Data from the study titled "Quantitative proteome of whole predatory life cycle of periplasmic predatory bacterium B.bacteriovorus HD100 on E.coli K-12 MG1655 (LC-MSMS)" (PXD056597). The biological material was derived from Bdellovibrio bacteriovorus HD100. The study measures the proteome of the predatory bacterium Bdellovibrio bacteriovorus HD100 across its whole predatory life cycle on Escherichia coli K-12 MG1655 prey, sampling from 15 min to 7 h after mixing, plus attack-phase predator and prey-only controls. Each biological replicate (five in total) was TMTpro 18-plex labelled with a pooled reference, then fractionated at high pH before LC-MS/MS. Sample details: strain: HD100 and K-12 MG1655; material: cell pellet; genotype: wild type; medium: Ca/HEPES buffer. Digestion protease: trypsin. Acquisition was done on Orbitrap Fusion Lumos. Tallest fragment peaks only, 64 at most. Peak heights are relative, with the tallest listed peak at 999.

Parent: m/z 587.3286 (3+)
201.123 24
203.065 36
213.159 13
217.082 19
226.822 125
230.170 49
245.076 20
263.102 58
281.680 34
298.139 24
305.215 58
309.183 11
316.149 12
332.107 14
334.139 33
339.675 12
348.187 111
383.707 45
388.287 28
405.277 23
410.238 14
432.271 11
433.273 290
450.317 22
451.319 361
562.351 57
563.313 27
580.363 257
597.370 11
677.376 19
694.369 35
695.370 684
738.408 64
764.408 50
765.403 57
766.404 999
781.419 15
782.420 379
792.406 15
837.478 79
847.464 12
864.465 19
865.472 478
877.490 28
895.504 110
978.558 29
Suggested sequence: [+304.2071]-QFDAVLSDEK[+304.2071]
How sure: 99%
Share of listed intensity explained: 88%
Bonds covered: 7 of 9
Species: Bdellovibrio bacteriovorus
Neutral mass: 1758.964 Da
Assigned peaks: int LS = 201.123, int SD = 203.065, int VL = 213.159, int DE-CO = 217.082, int DE = 245.076, int FD = 263.102, y2-H2O++ = 281.680, int LSD-H2O = 298.139, intact tag = 305.215, int LSD = 316.149, int SDE = 332.107, int FDA = 334.139, a1 = 405.277, b1 = 433.273, y1 = 451.319, y2-H2O = 562.351, b2-NH3 = 563.313, y2 = 580.363, y3-H2O = 677.376, b3 = 695.370, a4 = 738.408, y4-H2O = 764.408, b4 = 766.404, y4 = 782.420, a5 = 837.478, b5-H2O = 847.464, b5 = 865.472, y5-H2O = 877.490, y5 = 895.504, b6 = 978.558